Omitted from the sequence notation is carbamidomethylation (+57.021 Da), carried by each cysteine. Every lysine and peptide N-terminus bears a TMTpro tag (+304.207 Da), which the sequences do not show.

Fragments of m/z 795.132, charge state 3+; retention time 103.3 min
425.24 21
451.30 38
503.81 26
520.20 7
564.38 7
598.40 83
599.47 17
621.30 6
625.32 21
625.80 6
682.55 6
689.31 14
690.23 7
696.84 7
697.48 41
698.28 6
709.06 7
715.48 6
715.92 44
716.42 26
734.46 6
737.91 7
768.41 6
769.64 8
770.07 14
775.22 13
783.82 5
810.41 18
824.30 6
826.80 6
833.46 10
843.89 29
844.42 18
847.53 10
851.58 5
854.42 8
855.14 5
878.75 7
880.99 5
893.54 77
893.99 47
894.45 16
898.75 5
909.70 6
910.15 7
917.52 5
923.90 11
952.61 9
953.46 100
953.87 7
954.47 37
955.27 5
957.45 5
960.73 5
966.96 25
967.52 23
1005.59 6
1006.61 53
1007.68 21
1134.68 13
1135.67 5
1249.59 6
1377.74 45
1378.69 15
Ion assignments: 451.30 = y1 +K, 598.40 = y2 +F, 697.48 = y3 +V, 810.41 = y4 +L, 909.70 = y5 +V, 1006.61 = y6 +P, 503.81 = y6^2+, 1134.68 = y7 +Q, 715.92 = y10^2+ +PQA, 854.42 = b5, 953.46 = b6 +V, 1249.59 = b9 +PQA, 625.32 = b9^2+, 1377.74 = b10 +Q, 689.31 = b10^2+, 737.91 = b11^2+ +P, 843.89 = b13^2+ +VL, 893.54 = b14^2+ +V, 966.96 = b15^2+ +F, 599.47 = y2 isotope, 698.28 = y3 isotope, 1007.68 = y6 isotope, 1135.67 = y7 isotope, 1378.69 = b10 isotope
Call: SVFSEVPQAQPVLVFK
Match probability: 0.99
Molecular formula: C100[13C]14H181N21[15N]4O29 | Calculated monoisotopic mass: 2382.3808 Da | Explained intensity: 63% | Backbone bonds with an ion: 9 of 15 | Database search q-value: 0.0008 | Measured neutral mass: 2382.374 Da

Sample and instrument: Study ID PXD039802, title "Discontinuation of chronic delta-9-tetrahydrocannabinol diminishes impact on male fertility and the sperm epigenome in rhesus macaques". Source species: Macaca mulatta. Sample details: run type: fraction series; material: seminal fluid; mixed conditions: pre-THC, moderate THC, heavy THC and post-discontinuation samples plus pooled reference. Enzyme: trypsin. Spectra from Orbitrap Fusion. Expect fragment mass errors of up to 0.5 m/z.